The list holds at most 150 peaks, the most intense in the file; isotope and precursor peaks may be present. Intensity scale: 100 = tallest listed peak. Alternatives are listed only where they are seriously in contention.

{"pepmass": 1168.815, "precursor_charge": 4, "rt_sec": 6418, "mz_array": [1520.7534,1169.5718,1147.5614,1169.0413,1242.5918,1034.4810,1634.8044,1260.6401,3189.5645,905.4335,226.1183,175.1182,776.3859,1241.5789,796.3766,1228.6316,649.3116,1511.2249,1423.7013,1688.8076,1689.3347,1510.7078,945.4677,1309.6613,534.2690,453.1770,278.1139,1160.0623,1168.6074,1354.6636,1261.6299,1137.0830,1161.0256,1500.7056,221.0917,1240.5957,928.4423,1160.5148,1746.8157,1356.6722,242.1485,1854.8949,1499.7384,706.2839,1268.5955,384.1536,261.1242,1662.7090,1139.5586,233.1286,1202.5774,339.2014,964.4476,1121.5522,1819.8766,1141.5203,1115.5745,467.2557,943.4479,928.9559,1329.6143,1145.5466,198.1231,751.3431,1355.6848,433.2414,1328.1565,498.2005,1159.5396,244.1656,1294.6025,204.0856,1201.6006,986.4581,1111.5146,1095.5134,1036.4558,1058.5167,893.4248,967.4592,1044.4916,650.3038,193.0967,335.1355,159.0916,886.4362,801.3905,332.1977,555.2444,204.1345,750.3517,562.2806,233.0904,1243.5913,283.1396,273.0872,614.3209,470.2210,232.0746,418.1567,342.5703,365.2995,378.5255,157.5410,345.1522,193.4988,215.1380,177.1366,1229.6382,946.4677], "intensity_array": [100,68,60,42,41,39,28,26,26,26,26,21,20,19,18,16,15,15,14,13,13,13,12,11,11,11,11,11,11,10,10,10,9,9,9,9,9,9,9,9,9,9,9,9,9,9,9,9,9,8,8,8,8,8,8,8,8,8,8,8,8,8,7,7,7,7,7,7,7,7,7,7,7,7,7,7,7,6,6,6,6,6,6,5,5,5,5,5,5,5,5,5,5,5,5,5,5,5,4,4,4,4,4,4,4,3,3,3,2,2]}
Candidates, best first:
#1 YGYNPQLQFANGEAVPARPHN[Deamidated]YHINNANPYLLEELEMLDR | 35%
#2 YGYNPQLQFANGEAVPARPHNYHIN[Deamidated]NANPYLLEELEMLDR | 20%
#3 YGYNPQLQFANGEAVPARPHNYHINN[Deamidated]ANPYLLEELEMLDR | 15%
#4 YGYNPQLQFAN[Deamidated]GEAVPARPHNYHINNANPYLLEELEMLDR | 5%
Neutral mass: 4671.231 Da
Fragment ions (best match): y12 1520.75 | y9 1147.56 | y8 1034.48 | y13 1634.80 | y10 1260.64 | y7 905.43 | internal PQ 226.12 | y1 175.12 | y6 776.39 | y11 1423.70 | y29²⁺ 1688.81 | y25²⁺ 1510.71 | y4 534.27 | internal YN 278.11 | b2 221.09 | internal QL 242.15 | y32²⁺ 1854.89 | b6-NH3 706.28 | b3 384.15 | internal PY 261.12 | internal PY-CO 233.13 | internal PQL 339.20 | b8 964.45 | y15 1819.88 | internal PQLQ 467.26 | internal PQ-CO 198.12 | b4 498.20 | b9 1111.51 | y16²⁺ 967.46 | a2 193.10 | internal GYN 335.14 | internal ANP 283.14

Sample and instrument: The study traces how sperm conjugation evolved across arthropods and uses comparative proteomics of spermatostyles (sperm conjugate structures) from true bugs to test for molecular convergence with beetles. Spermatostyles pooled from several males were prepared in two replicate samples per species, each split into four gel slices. Experimental condition: organism: Cuerna striata; material: spermatostyles (pooled from several males); extract: SDS-PAGE gel slice, in-gel tryptic digest; fraction: gel slice 3. Protease: trypsin. Analysis was carried out on Orbitrap Fusion Lumos.